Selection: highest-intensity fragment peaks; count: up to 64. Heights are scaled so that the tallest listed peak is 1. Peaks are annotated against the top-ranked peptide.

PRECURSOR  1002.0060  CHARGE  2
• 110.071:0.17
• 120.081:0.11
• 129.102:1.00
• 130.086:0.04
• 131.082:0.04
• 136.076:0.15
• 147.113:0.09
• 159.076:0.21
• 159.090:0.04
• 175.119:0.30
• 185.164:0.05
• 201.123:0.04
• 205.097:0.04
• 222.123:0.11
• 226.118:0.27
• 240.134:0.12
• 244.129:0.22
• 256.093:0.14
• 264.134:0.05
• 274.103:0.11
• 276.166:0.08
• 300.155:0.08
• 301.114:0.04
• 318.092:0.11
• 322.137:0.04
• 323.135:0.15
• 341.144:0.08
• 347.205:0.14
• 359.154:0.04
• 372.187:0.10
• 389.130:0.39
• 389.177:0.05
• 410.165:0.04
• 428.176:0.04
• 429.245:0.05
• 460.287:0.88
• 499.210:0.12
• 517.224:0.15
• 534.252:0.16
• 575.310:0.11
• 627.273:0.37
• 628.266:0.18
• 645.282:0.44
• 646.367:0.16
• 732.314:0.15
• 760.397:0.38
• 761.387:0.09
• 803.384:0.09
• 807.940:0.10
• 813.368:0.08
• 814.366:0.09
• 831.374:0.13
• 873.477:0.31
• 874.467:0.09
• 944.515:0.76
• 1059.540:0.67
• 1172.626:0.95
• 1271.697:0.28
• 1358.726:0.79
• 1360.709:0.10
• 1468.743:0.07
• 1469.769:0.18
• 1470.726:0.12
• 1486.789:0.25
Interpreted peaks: a2 (131.082) | b2 (159.076) | y1 (175.119) | internal DK (244.129) | b3-H2O (256.093) | b3 (274.103) | y2 (276.166) | internal LDA (300.155) | internal NAD (301.114) | internal SDD (318.092) | y3 (347.205) | internal DDK (359.154) | internal DKQ (372.187) | b4 (389.130) | y4 (460.287) | b5-H2O (499.210) | b5 (517.224) | y5 (575.310) | b6-H2O (627.273) | b6 (645.282) | b7 (732.314) | y7 (760.397) | y15²⁺ (807.940) | b8-H2O (813.368) | b8-H2O 13C (814.366) | y8 (873.477) | y9 (944.515) | y10 (1059.540) | y11 (1172.626) | y12 (1271.697) | y13 (1358.726) | y14-NH3 (1469.769) | y14 (1486.789)
Top candidate: ASDDKQSVLDALNADLATR, firm, 99%
Modified residues: none
Mass error: +0.4 ppm
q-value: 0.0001
Species: Neurospora crassa
Residues the ladder does not order: A1-S2, N13-A14

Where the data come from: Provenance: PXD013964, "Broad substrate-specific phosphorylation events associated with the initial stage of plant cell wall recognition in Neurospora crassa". The analysed material came from Neurospora crassa. Sample conditions: strain: FGSC 2489; genotype: wild type; medium: Vogel's salts, pre-grown on 2% sucrose; treatment: glucomannodextrins; dose: 2 mM; time: 2 minute. Protease: trypsin. Instrument | Q Exactive.